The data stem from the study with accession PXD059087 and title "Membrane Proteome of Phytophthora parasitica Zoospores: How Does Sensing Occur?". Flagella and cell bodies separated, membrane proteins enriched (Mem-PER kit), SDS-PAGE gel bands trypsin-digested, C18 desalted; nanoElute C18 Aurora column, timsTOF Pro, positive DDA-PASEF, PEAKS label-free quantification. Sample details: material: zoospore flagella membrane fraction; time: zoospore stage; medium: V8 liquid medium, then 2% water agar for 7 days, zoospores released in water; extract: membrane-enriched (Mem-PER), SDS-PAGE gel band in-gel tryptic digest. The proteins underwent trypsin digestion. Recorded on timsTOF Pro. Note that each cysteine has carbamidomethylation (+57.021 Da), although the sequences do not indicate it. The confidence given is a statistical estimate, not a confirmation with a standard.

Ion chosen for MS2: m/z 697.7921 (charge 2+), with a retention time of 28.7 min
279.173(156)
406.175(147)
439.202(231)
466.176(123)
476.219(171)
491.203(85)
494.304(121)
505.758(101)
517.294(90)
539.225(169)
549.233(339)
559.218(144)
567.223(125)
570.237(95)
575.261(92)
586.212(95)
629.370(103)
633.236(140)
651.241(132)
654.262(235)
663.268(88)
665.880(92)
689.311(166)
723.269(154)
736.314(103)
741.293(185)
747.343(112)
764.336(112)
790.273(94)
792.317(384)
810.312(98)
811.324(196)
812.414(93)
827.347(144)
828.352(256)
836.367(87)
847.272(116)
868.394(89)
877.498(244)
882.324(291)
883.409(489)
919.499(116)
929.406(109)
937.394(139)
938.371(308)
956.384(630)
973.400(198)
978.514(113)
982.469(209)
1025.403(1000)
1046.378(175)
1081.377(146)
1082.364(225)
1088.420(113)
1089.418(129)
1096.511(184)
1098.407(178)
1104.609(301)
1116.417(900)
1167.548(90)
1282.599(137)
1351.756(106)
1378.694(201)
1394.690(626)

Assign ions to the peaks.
{"y2": 279.173, "y3": 439.202, "b4": 466.176, "b5": 567.223, "b6": 654.262, "b7-18": 723.269, "b7": 741.293, "b8-18": 810.312, "y7-17": 811.324, "y7": 828.352, "y8": 929.406, "b9-18": 938.371, "b9": 956.384, "a10": 1088.420, "y9": 1089.418, "b10-18": 1098.407, "b10": 1116.417}

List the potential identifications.
AYACTSSSQCLF (confidence 0.99)